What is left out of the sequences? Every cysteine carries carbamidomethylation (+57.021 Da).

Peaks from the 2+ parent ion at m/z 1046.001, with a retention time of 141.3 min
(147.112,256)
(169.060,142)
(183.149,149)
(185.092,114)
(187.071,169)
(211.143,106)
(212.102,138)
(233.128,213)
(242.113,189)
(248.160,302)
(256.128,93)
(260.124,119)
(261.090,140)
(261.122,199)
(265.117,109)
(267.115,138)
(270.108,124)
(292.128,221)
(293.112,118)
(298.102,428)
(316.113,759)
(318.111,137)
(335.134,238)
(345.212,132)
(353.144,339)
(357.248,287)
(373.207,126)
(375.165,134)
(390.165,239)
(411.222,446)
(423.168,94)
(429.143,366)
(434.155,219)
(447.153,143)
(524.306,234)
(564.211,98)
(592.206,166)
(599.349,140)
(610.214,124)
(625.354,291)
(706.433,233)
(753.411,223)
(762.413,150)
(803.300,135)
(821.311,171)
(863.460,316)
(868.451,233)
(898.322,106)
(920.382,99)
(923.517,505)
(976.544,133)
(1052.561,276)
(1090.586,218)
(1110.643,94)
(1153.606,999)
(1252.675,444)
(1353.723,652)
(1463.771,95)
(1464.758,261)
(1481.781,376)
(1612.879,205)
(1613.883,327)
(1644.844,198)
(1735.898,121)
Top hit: EGEMYQTVTEGLQTLYTK
Reliability: 0.99
Could also be: none
Modified residues: none; Elemental formula: C91H143N21O33S; Calculated mass: 2089.9878 Da; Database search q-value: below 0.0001; Source protein: EH-domain containing 4 (ehd4, A0A671V8X3); Position in protein: 15-32; Taxon: Sparus aurata; Measured neutral mass: 2089.987 Da; Order not shown by the fragments: E1-G2, G11-L12
Fragment ions:
ion	m/z
y10	1153.606
b3	316.113
y12	1353.723
y8	923.517
y3	411.222
y11	1252.675
b3-H2O	298.102
y13	1481.781
b4-H2O	429.143
y2	248.160
y5	625.354
y9	1052.561
y13-NH3	1464.758
y1	147.112
y4	524.306
y6	753.411
int YQ	292.128
y14	1644.844
b7-H2O	821.311
b2	187.071
b5-H2O	592.206
b4	447.153
b2-H2O	169.060
int EM	261.090
int GEM	318.111
b5	610.214
int YT	265.117
b8-H2O	920.382
y13-H2O	1463.771
int MYQ	423.168
Likely interfering peptide: DGSCSVEYIPYEPGTYNLNITYGGQPIK [z=3] - y3 357.248, y6 599.349, y7 762.413, y8 863.460, b8 898.322, y9 976.544, y10 1090.586, y16 1735.898

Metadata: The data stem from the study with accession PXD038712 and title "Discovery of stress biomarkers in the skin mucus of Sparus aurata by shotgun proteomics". The sample is from Sparus aurata. Recorded for this sample: material: skin mucus; treatment: hypoxia. The digestion used trypsin. The mass spectrometer used for acquisition was Q Exactive.